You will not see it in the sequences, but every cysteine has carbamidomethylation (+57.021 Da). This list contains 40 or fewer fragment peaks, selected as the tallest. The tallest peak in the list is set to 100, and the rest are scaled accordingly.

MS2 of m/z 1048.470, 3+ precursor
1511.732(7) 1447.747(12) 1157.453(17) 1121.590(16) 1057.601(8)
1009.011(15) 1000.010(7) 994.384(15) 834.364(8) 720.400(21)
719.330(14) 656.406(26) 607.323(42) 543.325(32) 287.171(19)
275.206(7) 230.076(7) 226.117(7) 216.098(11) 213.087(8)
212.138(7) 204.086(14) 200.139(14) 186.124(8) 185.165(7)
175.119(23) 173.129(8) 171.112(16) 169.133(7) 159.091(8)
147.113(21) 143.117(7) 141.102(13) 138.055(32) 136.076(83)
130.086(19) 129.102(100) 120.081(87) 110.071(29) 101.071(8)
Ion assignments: [(147.11, "y_1"), (275.21, "y_2"), (607.32, "y_5"), (720.40, "y_6"), (1121.59, "y_10"), (1511.73, "y_14"), (200.14, "b_2"), (287.17, "b_3"), (719.33, "b_7"), (834.36, "b_8"), (994.38, "b_9"), (1157.45, "b_10"), (129.10, "y_1-H2O"), (130.09, "y_1-NH3"), (543.33, "y_5-CH4SO"), (656.41, "y_6-CH4SO"), (1057.60, "y_10-CH4SO"), (1447.75, "y_14-CH4SO"), (143.12, "internal IG-CO"), (171.11, "internal IG"), (213.09, "internal PD"), (216.10, "internal NT"), (230.08, "internal DN"), (101.07, "immonium Q"), (120.08, "immonium F"), (136.08, "immonium Y")]
Possible peptides:
  KASPDGYDCYFDNVGGEFSNTVIGQM[Oxidation]KK (highly likely, 90%)
Modified residues: oxidation on M26
Elemental formula: C136H203N35O47S2
Theoretical neutral mass: 3142.4012 Da
Share of listed intensity explained: 77%
Bond coverage: 12 of 27
Protein match: Prostaglandin reductase 1 (PTGR1, Q14914)
Organism: Homo sapiens

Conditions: The sample was prepared from Homo sapiens. Proteome study of primary human endothelial cells and fibroblasts activated with interleukin 1-beta, fractionated into secreted, cytoplasmic and nuclear proteins to define cell type-specific inflammatory signatures. This dataset holds the cytoplasmic fraction of stimulated dermal fibroblasts only. Experimental condition: material: primary fibroblasts; treatment: interleukin 1-beta; extract: cytoplasmic fraction; method: Q Exactive, data-dependent, label-free. Cleavage enzyme: trypsin. Fragmentation by HCD.